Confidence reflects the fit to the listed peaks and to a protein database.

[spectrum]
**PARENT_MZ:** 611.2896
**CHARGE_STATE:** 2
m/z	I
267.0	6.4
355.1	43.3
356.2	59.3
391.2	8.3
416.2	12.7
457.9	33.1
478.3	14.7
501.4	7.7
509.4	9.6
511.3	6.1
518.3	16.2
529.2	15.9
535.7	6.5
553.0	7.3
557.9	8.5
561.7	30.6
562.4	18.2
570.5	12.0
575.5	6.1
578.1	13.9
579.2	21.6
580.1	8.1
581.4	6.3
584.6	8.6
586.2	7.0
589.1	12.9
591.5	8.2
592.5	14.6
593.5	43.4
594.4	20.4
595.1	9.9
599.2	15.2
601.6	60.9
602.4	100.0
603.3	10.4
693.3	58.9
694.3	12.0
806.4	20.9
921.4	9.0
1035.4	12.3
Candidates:
  VSNDINTSSER: confident, 99%
Chemical formula: C47H80N16O22
Share of listed intensity explained: 46%
Cleavages seen: 8 of 10
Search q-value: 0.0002
Observed mass: 1220.565 Da
Stretches of unproven order: S9-R11
What each peak is:
391.2 y3
416.2 b4
478.3 y4
501.4 a5
509.4 y9-H2O 2+
511.3 b5-H2O
518.3 y9 2+
529.2 b5
561.7 y10 2+
579.2 y5
580.1 y5 iso1
602.4 precursor-H2O 2+
693.3 y6
694.3 y6 iso1
806.4 y7
921.4 y8
1035.4 y9

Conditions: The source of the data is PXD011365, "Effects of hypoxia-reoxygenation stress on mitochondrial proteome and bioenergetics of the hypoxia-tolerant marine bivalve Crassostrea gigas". Species of origin: Magallana gigas. Sample details: material: gill mitochondria; extract: phosphoprotein-enriched mitochondrial proteins. The sample was digested using trypsin. Fragment tolerance: 0.5 m/z.